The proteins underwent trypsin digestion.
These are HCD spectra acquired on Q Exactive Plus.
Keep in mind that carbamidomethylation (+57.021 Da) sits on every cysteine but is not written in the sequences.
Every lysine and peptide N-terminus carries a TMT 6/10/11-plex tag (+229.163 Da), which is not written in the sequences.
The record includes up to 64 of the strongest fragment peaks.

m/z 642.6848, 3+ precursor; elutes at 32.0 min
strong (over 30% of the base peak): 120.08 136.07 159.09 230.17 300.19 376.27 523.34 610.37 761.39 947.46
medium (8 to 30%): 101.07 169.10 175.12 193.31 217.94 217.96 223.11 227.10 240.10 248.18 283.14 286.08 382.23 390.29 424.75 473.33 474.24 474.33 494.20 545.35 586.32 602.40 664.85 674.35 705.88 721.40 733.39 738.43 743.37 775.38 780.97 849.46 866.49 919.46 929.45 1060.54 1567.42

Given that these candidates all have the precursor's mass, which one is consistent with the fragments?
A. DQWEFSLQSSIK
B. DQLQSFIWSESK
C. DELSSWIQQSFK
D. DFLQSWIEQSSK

Choose C, DELSSWIQQSFK. A count of matched b and y ions gives 1 for A, 1 for B, 10 for C and 1 for D.

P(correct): 99%
Peak assignments: imm Q (101.07); imm F (120.08); imm W (159.09); intact tag (230.17); y1 (376.27); y5-18(2+) (424.75); b2 (474.24); y2 (523.34); y3 (610.37); b4 (674.35); y4-17 (721.40); a5 (733.39); y4 (738.43); b5-18 (743.37); b5 (761.39); y5-17 (849.46); y5 (866.49); b6-18 (929.45); b6 (947.46); b7 (1060.54)